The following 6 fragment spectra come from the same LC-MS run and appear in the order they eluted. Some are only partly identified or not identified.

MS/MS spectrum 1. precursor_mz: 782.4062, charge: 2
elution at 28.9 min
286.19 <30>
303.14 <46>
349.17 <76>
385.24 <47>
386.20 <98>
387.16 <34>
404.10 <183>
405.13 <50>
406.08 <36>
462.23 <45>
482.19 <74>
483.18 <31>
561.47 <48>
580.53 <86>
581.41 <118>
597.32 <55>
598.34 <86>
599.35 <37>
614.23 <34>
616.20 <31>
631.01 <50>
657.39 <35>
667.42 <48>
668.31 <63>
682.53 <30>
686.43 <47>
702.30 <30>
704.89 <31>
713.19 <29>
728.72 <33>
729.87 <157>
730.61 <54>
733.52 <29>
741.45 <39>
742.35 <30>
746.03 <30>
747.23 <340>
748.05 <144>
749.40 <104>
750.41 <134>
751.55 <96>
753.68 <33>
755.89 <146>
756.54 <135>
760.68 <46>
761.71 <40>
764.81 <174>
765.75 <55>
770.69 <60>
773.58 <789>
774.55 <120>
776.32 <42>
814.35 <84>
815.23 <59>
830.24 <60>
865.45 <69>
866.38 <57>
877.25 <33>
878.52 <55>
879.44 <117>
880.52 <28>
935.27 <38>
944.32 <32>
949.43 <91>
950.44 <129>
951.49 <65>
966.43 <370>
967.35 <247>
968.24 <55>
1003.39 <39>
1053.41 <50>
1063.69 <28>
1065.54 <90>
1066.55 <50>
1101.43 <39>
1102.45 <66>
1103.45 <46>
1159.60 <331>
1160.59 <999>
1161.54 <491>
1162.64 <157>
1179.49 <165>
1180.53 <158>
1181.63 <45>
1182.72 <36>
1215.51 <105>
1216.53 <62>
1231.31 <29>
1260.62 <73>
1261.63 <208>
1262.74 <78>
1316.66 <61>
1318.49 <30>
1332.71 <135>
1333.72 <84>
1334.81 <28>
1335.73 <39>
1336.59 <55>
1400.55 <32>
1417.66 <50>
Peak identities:
750.41 → y7
865.45 → y8 +D
966.43 → y9 +T
1065.54 → y10 +V
1179.49 → y11 +N
1335.73 → y13 +GV
286.19 → b3 +VQ(deam)G
385.24 → b4 +V
598.34 → b6 +NV
814.35 → b8 +TD
1417.66 → b14
949.43 → y9-NH3
1260.62 → y12-H2O
1261.63 → y12-NH3
482.19 → b5-NH3
944.32 → b9-NH3
1159.60 → b11-NH3
1400.55 → b14-NH3
581.41 → b6-NH3 or y11-H2O^2
773.58 → parent-H2O^2
483.18 → b5-NH3+i
599.35 → b6+i
967.35 → y9+i
1066.55 → y10+i
1262.74 → y12-NH3+i
First choice: VQ(deam)GVNVTDFQSAAVK (prob. 95%)

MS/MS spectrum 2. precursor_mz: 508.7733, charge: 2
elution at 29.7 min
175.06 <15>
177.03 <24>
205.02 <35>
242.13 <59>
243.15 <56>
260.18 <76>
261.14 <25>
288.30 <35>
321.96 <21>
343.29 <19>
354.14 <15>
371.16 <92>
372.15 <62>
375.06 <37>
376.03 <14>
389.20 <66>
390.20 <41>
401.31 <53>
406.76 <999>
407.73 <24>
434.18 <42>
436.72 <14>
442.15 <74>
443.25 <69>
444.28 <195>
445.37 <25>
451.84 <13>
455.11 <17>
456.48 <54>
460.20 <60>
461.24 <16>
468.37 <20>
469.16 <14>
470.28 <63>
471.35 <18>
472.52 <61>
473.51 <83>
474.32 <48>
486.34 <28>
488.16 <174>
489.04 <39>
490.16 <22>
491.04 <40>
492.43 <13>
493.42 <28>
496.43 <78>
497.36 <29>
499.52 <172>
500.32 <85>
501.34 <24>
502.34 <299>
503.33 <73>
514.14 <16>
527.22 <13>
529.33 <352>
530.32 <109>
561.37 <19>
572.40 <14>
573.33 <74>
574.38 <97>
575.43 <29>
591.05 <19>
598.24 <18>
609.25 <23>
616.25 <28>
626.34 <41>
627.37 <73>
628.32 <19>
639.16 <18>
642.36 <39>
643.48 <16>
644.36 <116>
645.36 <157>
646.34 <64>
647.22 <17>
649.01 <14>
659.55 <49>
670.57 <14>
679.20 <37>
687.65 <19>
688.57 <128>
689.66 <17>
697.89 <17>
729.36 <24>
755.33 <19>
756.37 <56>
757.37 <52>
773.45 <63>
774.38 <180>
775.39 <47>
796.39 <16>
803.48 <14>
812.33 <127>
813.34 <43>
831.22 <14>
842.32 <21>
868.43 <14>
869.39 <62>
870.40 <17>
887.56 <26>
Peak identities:
288.30 → y2 +LR
401.31 → y3 +L
529.33 → y5 +GA
642.36 → y6 +I
260.18 → b3 +SGD
375.06 → b4 +N(deam)
488.16 → b5 +I
616.25 → b7 +GA
729.36 → b8 +L
842.32 → b9 +L
242.13 → b3-H2O
499.52 → parent-H2O^2
489.04 → b5+i
530.32 → y5+i
643.48 → y6+i
First choice: SGDN(deam)IGALLR (prob. 95%)

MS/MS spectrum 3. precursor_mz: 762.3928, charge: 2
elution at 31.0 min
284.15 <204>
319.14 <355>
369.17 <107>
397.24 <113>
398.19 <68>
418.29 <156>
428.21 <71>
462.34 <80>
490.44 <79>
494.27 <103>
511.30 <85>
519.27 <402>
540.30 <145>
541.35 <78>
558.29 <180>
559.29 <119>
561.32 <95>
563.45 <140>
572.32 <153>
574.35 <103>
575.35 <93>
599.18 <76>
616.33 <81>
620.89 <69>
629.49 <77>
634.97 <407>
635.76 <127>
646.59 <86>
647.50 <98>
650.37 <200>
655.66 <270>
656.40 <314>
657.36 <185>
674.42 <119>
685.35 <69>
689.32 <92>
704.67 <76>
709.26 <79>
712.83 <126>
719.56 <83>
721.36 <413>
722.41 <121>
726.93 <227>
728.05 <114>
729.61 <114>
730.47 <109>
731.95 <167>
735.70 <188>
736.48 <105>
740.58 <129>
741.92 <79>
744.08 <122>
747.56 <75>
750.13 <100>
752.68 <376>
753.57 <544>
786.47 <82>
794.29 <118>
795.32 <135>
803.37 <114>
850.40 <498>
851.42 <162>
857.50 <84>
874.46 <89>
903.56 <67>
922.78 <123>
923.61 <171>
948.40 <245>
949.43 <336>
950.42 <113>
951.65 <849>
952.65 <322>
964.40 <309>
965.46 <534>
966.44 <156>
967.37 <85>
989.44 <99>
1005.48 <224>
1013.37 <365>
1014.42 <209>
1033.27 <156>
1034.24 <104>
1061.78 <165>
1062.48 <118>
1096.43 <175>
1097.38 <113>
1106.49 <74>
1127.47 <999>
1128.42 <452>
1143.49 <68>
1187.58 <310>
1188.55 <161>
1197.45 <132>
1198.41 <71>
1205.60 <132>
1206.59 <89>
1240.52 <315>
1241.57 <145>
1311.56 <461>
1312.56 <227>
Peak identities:
319.14 → y3 +N(deam)GK
418.29 → y4 +V
519.27 → y5 +T
650.37 → y6 +M
721.36 → y7 +A
850.40 → y8 +E
1013.37 → y9 +Y
1127.47 → y10 +N
1240.52 → y11 +I
620.89 → y11^2
1311.56 → y12 +A
712.83 → y13^2 +L
284.15 → b3 +VLA
397.24 → b4 +I
511.30 → b5 +N
674.42 → b6 +Y
803.37 → b7 +E
874.46 → b8 +A
1005.48 → b9 +M
1106.49 → b10 +T
1205.60 → b11 +V
494.27 → b5-NH3
1187.58 → b11-H2O
369.17 → a4
656.40 → b6-H2O or y12^2
753.57 → parent-H2O^2
722.41 → y7+i
851.42 → y8+i
1014.42 → y9+i
1128.42 → y10+i
1206.59 → b11+i
1241.57 → y11+i
1312.56 → y12+i
First choice: VLAINYEAMTVN(deam)GK (prob. 90%)

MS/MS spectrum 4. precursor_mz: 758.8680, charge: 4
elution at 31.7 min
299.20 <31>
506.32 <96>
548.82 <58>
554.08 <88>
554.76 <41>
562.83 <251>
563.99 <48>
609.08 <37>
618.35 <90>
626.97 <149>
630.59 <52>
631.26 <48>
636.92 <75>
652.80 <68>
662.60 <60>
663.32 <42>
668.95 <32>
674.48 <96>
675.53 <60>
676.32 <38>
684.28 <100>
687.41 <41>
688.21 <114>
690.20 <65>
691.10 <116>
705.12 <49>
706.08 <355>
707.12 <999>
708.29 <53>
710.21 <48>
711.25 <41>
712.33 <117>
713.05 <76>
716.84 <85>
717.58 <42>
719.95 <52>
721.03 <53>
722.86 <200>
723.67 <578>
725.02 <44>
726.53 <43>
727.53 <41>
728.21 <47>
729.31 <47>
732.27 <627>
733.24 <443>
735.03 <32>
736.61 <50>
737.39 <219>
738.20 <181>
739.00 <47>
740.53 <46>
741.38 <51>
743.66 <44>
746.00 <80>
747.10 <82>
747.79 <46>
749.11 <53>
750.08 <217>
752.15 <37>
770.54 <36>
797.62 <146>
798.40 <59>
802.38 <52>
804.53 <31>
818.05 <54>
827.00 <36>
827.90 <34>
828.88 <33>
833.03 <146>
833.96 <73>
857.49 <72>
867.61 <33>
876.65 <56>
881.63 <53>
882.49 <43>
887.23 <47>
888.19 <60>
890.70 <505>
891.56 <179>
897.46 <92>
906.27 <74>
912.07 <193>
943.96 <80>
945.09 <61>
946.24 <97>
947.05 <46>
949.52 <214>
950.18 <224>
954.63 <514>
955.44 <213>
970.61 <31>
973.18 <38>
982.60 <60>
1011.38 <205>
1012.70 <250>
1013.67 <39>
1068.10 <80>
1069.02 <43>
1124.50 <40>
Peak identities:
802.38 → y7
747.10 → y13^2
797.62 → y14^2 +T
833.03 → y15^2 +A
890.70 → y16^2 +D
954.63 → y17^2 +Q
674.48 → y18^3 +L
1068.10 → y19^2 +N
912.07 → y24^3
299.20 → b3 +NAI
897.46 → b8
506.32 → b9^2 +N
1124.50 → b10 +L
562.83 → b10^2
626.97 → b11^2 +Q
684.28 → b12^2 +D
688.21 → y6-NH3
1011.38 → b9 or y18^2
First choice: NAIAHC(cam)TENLQDATLYVTLTPC(cam)GHFGK picked at isotope +1 (prob. 99%)

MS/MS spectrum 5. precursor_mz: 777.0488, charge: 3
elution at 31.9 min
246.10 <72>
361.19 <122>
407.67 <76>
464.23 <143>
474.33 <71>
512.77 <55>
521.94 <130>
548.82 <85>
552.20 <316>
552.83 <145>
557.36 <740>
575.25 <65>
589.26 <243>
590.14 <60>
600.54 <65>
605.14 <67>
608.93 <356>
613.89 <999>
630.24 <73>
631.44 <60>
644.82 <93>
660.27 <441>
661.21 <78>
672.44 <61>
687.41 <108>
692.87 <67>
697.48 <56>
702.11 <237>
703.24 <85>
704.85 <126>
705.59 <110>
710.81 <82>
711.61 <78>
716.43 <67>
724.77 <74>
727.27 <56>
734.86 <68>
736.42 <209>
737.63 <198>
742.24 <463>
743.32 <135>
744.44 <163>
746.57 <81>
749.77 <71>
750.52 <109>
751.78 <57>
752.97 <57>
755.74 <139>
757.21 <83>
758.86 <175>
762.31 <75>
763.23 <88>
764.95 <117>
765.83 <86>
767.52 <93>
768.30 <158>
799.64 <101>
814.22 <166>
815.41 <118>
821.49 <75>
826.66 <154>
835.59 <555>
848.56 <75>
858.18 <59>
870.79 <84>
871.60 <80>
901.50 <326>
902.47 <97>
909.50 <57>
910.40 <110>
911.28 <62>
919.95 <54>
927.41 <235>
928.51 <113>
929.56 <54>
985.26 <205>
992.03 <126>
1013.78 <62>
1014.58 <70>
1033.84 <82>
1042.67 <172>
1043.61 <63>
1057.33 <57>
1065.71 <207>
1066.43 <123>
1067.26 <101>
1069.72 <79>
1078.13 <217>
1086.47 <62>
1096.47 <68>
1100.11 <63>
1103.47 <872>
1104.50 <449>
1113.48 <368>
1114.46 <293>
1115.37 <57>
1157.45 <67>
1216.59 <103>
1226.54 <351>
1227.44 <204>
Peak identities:
246.10 → y2 +AR
361.19 → y3 +D
474.33 → y4 +L
589.26 → y5 +D
660.27 → y6 +A
901.50 → y8 +QI
1103.47 → y10 +N(deam)S
552.20 → y10^2
1216.59 → y11 +I
608.93 → y11^2
644.82 → y12^2 +A
702.11 → y13^2 +D
758.86 → y14^2 +I
814.22 → b8
927.41 → b9 +I
1113.48 → b11 +DA
557.36 → b11^2
1226.54 → b12 +I
613.89 → b12^2
835.59 → b16^2
870.79 → b17^2 +A
1078.13 → b21^2
1086.47 → y10-NH3
909.50 → b9-H2O
910.40 → b9-NH3
1096.47 → b11-NH3
1042.67 → b20^2 or y20-H2O^2
590.14 → y5+i
661.21 → y6+i
902.47 → y8+i
911.28 → b9-NH3+i
1104.50 → y10+i
1114.46 → b11+i
1227.44 → b12+i
First choice: QVNESNAAIDAIN(deam)SQIADLDAR (prob. 75%); else QVNESNAAIDAINSQ(deam)IADLDAR (prob. 20%)
The doubt is over which residue is modified.

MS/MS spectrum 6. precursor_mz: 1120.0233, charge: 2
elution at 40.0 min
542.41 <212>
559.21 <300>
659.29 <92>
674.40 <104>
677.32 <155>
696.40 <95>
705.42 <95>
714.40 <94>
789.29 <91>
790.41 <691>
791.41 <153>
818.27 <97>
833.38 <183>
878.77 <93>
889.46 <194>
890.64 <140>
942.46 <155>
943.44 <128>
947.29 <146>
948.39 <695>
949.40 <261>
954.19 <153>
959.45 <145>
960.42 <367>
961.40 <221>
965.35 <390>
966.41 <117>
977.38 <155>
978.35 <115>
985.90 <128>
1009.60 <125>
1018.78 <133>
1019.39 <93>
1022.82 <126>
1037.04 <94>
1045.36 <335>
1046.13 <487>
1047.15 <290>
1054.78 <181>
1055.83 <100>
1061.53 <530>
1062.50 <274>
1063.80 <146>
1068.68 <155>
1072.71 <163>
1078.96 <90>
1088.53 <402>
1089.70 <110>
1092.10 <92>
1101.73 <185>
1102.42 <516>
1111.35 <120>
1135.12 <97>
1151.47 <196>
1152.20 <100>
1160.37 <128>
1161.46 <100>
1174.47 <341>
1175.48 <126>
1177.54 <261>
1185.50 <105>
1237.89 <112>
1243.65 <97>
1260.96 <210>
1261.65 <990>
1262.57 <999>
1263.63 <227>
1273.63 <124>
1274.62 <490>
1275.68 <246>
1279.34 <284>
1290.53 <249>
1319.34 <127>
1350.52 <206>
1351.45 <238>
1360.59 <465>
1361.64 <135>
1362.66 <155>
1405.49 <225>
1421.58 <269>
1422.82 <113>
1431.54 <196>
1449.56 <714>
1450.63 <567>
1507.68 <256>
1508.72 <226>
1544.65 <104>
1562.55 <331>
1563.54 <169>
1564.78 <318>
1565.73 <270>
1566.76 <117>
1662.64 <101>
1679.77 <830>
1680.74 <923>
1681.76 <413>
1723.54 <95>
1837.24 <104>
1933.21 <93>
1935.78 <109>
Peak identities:
677.32 → y7
790.41 → y8 +L
889.46 → y9 +V
960.42 → y10 +A
1088.53 → y11 +Q
1274.62 → y13 +GE
1421.58 → y14 +F
818.27 → b7
965.35 → b8 +F
1151.47 → b10 +GE
1350.52 → b12 +QA
1449.56 → b13 +V
1562.55 → b14 +L
1935.78 → b18
659.29 → y7-H2O
942.46 → y10-H2O
947.29 → b8-H2O
1431.54 → b13-H2O
1544.65 → b14-H2O
791.41 → y8+i
890.64 → y9+i
961.40 → y10+i
966.41 → b8+i
1089.70 → y11+i
1275.68 → y13+i
1450.63 → b13+i
1563.54 → b14+i
First choice: EETETDLFGEQAVLC(cam)GGVTAL (prob. 99%)

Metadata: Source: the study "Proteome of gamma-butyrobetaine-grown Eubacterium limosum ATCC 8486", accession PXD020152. The analysed material came from Eubacterium limosum. Proteome of Eubacterium limosum grown on gamma-butyrobetaine to identify enzymes for its demethylation. Four biological replicate cultures were analyzed; comparison to lactate-grown cells comes from earlier datasets. Digestion was done with trypsin. Mass spectrometer: Orbitrap Fusion. Fragment masses are of low resolution, good to about 0.5 m/z.